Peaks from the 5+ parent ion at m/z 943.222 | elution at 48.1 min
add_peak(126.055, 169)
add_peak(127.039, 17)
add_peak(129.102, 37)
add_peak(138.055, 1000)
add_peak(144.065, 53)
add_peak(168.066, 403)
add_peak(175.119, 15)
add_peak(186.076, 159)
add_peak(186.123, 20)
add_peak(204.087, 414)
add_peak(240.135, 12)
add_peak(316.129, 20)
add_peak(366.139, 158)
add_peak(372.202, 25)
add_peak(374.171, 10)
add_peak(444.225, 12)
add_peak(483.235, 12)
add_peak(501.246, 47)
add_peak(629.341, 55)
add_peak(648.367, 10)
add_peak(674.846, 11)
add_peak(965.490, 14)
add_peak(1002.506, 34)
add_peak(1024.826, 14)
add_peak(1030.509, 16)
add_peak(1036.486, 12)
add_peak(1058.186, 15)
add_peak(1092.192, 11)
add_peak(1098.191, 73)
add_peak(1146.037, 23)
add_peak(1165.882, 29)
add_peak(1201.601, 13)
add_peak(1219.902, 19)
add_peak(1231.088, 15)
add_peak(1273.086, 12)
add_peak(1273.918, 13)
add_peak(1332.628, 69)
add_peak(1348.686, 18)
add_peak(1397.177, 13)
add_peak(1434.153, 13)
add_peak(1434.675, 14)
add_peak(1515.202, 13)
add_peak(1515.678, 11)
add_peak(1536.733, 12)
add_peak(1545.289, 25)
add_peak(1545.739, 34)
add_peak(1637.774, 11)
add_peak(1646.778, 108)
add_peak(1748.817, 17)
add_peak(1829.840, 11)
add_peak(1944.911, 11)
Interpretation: GKWEKPFEPENTKEEDFHVN[Glycan:HexNAc4Hex5]ATTTVR (fairly confident)
Mods: an N-glycan of composition HexNAc4Hex5 on N20
Molecular formula: C199H307N41O90
Calculated monoisotopic mass: 4711.0706 Da
Explained intensity: 81%
Bonds covered: 8 of 25
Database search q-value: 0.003
Order not shown by the fragments: G1-K2, P6-E8, P9-D16, F17-N20, A21-V25
Peak assignments:
138.06 HexNAc fragment oxonium
144.07 HexNAc fragment oxonium
168.07 HexNAc-2H2O oxonium
175.12 y1
186.08 HexNAc-H2O oxonium
186.12 b2
204.09 HexNAc oxonium
316.13 internal-WE
366.14 HexHexNAc oxonium
372.20 b3
374.17 internal-PFE
444.23 internal-KWE
483.24 b4-H2O
501.25 b4
629.34 b5
648.37 y6
1002.51 b8
1030.51 Y0 3+
1098.19 Y1 3+
1165.88 Y2 3+
1219.90 Y3 3+
1231.09 y21 2+
1273.92 Y4 3+
1646.78 Y1 2+
1944.91 b16

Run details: Digestion protease: trypsin. MS used: Q Exactive.